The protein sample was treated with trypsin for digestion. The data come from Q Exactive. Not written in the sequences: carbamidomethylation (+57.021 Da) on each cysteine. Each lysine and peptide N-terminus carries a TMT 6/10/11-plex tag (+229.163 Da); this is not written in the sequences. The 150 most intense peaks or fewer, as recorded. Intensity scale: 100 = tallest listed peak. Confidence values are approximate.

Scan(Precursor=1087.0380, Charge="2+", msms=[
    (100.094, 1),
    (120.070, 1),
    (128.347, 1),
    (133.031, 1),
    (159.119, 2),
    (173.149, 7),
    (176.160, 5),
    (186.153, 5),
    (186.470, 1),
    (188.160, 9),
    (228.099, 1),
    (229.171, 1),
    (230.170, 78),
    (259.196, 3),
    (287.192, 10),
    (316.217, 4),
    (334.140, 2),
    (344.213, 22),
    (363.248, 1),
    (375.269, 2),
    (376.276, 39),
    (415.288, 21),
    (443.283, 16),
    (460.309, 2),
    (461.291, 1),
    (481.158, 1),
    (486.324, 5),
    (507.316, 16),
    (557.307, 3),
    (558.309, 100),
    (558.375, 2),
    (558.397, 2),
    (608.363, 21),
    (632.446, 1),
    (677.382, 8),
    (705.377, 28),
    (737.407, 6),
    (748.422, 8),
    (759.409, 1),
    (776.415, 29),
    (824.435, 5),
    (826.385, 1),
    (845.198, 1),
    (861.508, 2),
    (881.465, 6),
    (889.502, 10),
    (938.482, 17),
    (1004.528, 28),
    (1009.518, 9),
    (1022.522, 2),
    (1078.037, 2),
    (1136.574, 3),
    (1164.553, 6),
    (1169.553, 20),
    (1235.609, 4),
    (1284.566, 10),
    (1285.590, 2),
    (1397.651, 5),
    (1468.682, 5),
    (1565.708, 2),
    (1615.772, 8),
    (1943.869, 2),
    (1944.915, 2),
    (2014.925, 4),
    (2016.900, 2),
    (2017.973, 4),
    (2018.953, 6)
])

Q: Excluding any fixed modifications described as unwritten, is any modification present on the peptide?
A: No modification to report.

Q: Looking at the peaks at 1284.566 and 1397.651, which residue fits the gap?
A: Here the gap is 113.085, a match for leucine or isoleucine (L/I) with its residue mass of 113.084.

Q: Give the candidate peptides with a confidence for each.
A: GGVDFALDCAGGSETMK
Probability correct: 0.99

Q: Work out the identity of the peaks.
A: 376.276 -> y_1 | 507.316 -> y_2 | 608.363 -> y_3 | 737.407 -> y_4 | 824.435 -> y_5 | 881.465 -> y_6 | 938.482 -> y_7 | 1009.518 -> y_8 | 1169.553 -> y_9 | 1284.566 -> y_10 | 1397.651 -> y_11 | 1468.682 -> y_12 | 1615.772 -> y_13 | 287.192 -> b_1 | 344.213 -> b_2 | 443.283 -> b_3 | 558.309 -> b_4 | 705.377 -> b_5 | 776.415 -> b_6 | 889.502 -> b_7 | 1004.528 -> b_8 | 1164.553 -> b_9 | 1235.609 -> b_10 | 1565.708 -> b_14 | 259.196 -> a_1 | 316.217 -> a_2 | 415.288 -> a_3 | 677.382 -> a_5 | 748.422 -> a_6 | 861.508 -> a_7 | 1078.037 -> parent-H2O 2+ | 334.140 -> DFA internal | 230.170 -> cleaved tag

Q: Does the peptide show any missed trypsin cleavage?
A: Zero.

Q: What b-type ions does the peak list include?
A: b1, b2, b3, b4, b5, b6, b7, b8, b9, b10 and b14.

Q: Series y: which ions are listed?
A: y1, y2, y3, y4, y5, y6, y7, y8, y9, y10, y11, y12 and y13.